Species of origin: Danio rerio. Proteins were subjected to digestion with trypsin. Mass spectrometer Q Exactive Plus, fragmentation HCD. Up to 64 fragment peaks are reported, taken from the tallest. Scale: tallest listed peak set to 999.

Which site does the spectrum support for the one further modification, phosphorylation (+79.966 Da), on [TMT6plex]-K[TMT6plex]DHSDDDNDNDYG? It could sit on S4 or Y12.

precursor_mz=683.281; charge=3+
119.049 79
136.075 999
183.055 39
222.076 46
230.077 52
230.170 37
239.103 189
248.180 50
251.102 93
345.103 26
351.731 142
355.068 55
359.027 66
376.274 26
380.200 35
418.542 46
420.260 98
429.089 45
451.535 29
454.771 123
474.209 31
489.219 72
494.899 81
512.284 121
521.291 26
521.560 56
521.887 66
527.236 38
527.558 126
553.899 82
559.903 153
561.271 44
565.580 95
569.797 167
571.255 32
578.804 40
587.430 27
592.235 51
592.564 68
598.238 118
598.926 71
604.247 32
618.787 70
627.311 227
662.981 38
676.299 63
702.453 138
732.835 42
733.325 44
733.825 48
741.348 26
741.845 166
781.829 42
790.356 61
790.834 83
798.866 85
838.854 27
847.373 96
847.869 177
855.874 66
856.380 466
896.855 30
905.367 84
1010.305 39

The peptide is [TMT6plex]-K[TMT6plex]DHS[Phospho]DDDNDNDYG; the site is S4. A modification at S4 accounts for y2+ at 239.103, b9++ at 790.834 and b11++ at 905.367, whereas one at Y12 does not.

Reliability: 99%
Ion assignments: [(239.103, "y2+ +YG"), (587.430, "b1+ +[TMT6plex]-K[TMT6plex]"), (702.453, "b2+ +D"), (351.731, "b2++"), (420.260, "b3++ +H"), (561.271, "b5++ +S[Phospho]D"), (618.787, "b6++ +D"), (676.299, "b7++ +D"), (733.325, "b8++ +N"), (790.834, "b9++ +D"), (905.367, "b11++ +ND"), (454.771, "b4-H3PO4++"), (512.284, "b5-H3PO4++"), (569.797, "b6-H3PO4++"), (627.311, "b7-H3PO4++"), (741.845, "b9-H3PO4++"), (781.829, "b9-H2O++"), (798.866, "b10-H3PO4++"), (838.854, "b10-H2O++"), (856.380, "b11-H3PO4++"), (896.855, "b11-NH3++"), (230.077, "int(DN)"), (345.103, "int(DDN)"), (136.075, "Imm-Y"), (230.170, "tag ion"), (733.825, "b8++ isotope")]